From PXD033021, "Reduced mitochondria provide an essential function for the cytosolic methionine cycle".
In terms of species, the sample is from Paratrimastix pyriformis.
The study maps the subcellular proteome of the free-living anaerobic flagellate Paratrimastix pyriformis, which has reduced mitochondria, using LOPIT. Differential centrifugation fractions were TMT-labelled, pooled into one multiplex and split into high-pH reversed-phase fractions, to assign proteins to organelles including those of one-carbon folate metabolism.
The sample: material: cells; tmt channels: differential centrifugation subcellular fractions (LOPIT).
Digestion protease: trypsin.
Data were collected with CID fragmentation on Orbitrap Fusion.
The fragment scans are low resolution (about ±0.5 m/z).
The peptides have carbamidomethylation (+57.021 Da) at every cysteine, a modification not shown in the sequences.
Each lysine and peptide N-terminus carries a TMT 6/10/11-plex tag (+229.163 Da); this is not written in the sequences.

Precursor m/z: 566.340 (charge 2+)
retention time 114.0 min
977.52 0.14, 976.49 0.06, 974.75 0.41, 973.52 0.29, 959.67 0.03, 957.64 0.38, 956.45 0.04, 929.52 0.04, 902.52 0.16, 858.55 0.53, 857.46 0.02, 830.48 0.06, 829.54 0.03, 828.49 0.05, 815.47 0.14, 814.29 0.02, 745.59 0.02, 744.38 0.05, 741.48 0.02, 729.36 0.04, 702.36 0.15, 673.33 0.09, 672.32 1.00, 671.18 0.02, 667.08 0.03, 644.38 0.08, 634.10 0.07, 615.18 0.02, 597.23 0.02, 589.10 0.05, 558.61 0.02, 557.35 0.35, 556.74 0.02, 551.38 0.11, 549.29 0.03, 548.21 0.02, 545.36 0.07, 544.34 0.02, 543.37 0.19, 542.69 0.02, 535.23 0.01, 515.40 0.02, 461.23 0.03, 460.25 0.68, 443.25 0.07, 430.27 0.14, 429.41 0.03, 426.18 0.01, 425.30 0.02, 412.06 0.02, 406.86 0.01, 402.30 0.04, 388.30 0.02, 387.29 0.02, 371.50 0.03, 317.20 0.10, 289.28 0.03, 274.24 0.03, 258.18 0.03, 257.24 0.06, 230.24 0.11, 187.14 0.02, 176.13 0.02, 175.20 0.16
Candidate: SILEWVR
Estimated confidence: near certain
Theoretical neutral mass: 1130.6651 Da | Intensity explained: 66% | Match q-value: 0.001 | Protein match: Phospholipase B-like (PAPYR_3662, A0ABQ8UPQ3) | Residues: 299-305 | Taxon: Paratrimastix pyriformis | Precursor neutral mass: 1130.665 Da
Marked peaks:
175.20 → y1
257.24 → y2-NH3
274.24 → y2
289.28 → a1
317.20 → b1
402.30 → a2
430.27 → b2
443.25 → y3-NH3
460.25 → y3
461.23 → y3 isotope
543.37 → b3
544.34 → b3 isotope
557.35 → precursor-H2O²⁺
644.38 → a4
672.32 → b4
673.33 → b4 isotope
702.36 → y5
815.47 → y6
830.48 → a5
858.55 → b5
929.52 → a6
957.64 → b6